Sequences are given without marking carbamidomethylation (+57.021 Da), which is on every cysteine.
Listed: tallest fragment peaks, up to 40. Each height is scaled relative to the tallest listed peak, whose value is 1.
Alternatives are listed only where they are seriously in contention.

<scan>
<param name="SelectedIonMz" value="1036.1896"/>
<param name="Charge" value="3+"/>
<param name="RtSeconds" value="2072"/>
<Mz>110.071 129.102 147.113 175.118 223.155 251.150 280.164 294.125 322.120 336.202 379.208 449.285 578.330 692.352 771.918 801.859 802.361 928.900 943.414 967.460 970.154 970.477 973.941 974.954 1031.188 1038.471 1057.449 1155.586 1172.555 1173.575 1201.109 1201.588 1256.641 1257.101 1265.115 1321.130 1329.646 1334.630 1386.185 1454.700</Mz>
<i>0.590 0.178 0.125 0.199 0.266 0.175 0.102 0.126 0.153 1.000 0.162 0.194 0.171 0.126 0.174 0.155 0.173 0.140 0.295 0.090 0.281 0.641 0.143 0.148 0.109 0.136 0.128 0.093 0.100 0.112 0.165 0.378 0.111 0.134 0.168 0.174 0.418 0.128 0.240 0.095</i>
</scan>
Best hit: VVHIEQGGLVKPERDDTEFQHPCFLR
How sure: 90%
Next best: none
Modifications: only the fixed ones
Chemical formula: C137H212N40O41S
Calculated monoisotopic mass: 3105.5454 Da
Mass error: +0.5 ppm
Source protein: Heat shock factor protein 1 (HSF1, Q00613)
Protein's organism: Homo sapiens
Precursor neutral mass: 3105.547 Da
Order not shown by the fragments: Q6-K11, P12-D16, T17-H21, C23-L25
Fragment assignments:
| m/z | ion |
|---|---|
| 336.202 | b3+ |
| 110.071 | H immonium |
| 1329.646 | y22++ |
| 223.155 | int(HI-CO) |
| 1386.185 | y23++ |
| 175.118 | y1+ |
| 449.285 | b4+ |
| 251.150 | int(HI) |
| 1321.130 | y22-NH3++ |
| 578.330 | b5+ |
| 1265.115 | y21++ |
| 973.941 | y15++ |
| 1334.630 | y10+ |
| 692.352 | y5+ |
| 1256.641 | b22++ |
| 1454.700 | y24++ |

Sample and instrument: The biological source of the sample is Homo sapiens. The sample: run type: fraction series; strain: MHCC97H; material: cells; health: hepatocellular carcinoma; method: Q Exactive, data-dependent LC-MS/MS. The fragmentation method was HCD.